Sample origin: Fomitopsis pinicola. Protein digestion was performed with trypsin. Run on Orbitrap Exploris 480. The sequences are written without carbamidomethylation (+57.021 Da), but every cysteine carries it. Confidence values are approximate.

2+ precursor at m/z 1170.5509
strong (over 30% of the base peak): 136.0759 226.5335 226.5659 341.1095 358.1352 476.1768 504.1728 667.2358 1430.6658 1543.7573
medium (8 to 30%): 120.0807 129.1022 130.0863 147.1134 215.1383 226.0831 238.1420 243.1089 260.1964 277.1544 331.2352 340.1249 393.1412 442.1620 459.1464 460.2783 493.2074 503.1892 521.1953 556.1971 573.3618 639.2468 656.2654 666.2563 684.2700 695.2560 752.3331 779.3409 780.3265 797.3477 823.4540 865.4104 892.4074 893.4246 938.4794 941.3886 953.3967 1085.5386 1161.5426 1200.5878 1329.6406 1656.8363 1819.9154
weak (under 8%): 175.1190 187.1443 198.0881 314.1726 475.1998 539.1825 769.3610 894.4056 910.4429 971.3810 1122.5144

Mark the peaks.
147.11 y1 +K; 260.20 y2 +L; 331.24 y3 +A; 460.28 y4 +E; 573.36 y5 +I; 823.45 y7 +SY; 938.48 y8 +D; 1085.54 y9 +F; 1200.59 y10 +D; 1329.64 y11 +E; 1430.67 y12 +T; 1543.76 y13 +L; 1656.84 y14 +L; 1819.92 y15 +Y; 243.11 b2 +QN; 358.14 b3 +D; 521.20 b4 +Y; 684.27 b5 +Y; 797.35 b6 +L; 910.44 b7 +L; 129.10 y1-H2O; 130.09 y1-NH3; 226.08 b2-NH3; 340.12 b3-H2O; 341.11 b3-NH3; 503.19 b4-H2O; 504.17 b4-NH3; 666.26 b5-H2O; 667.24 b5-NH3; 779.34 b6-H2O; 780.33 b6-NH3; 892.41 b7-H2O; 1122.51 b9-H2O; 493.21 a4; 656.27 a5; 1161.54 precursor-H2O++; 187.14 internal LT-CO; 215.14 internal LT; 277.15 internal YL; 314.17 internal IEA; 393.14 internal NDY; 442.16 internal DYY; 120.08 Imm-F; 136.08 Imm-Y

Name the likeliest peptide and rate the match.
QNDYYLLTEDFDSYIEALK (0.99)

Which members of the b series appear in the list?
b2, b3, b4, b5, b6 and b7.